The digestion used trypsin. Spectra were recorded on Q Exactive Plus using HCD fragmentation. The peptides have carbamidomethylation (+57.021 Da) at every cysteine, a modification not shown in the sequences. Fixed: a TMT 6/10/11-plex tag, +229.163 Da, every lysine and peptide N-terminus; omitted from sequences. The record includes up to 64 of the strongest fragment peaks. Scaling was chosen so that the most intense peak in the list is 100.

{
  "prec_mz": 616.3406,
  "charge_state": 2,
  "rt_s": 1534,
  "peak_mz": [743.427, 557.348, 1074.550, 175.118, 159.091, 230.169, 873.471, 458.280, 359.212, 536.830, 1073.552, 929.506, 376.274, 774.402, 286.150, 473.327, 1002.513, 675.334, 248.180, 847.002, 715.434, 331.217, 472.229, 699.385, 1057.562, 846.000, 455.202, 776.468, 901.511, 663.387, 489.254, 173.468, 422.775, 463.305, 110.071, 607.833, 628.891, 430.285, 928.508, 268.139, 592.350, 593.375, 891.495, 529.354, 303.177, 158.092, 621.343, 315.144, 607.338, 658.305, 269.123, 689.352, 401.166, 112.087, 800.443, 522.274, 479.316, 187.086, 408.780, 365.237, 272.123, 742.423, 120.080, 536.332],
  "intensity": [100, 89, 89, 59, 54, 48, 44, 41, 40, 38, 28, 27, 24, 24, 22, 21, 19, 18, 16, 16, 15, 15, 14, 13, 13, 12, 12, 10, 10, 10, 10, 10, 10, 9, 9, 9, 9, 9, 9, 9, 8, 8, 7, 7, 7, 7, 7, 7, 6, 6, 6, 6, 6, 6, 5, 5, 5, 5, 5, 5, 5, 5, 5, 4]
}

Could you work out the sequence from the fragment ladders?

The precursor appears at m/z 616.3406 with charge 2+; its neutral mass is 1230.667 Da.

Here is the y series, read from the C-terminus and starting from water plus a proton (19.018):
y1 175.118: +156.100 = R
y2 303.177: +128.059 = Q
y3 489.254: +186.077 = W
y4 675.334: +186.080 = W
y5 774.402: +99.068 = V
y6 873.471: +99.069 = V
Delta (MH+ - last y): 358.20 = E with the terminal +229.16

The b series goes from the N-terminus, and its starting value is a proton (1.007):
b1 359.212: +358.205 = E with the terminal +229.16
b2 458.280: +99.068 = V
b3 557.348: +99.068 = V
b4 743.427: +186.079 = W
b5 929.506: +186.079 = W
b6 1057.562: +128.056 = Q
Going from the last b ion to the whole peptide (MH+ minus water): 156.10 = R

Sequence matched: EVVWWQR (theoretical mass 1230.671 Da).

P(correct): 99%
Marked peaks:
ion	m/z
y1	175.118
y2	303.177
y3	489.254
y4	675.334
y5	774.402
y6	873.471
b1	359.212
b2	458.280
b3	557.348
b4	743.427
b5	929.506
b6	1057.562
y1-NH3	158.092
y2-NH3	286.150
y3-NH3	472.229
y4-NH3	658.305
a1	331.217
a2	430.285
a3	529.354
a4	715.434
a5	901.511
p-H2O 2+	607.338
p-NH3 2+	607.833
WQ internal	315.144
imm(R-NH3)	112.087
imm(W)	159.091
whole tag	230.169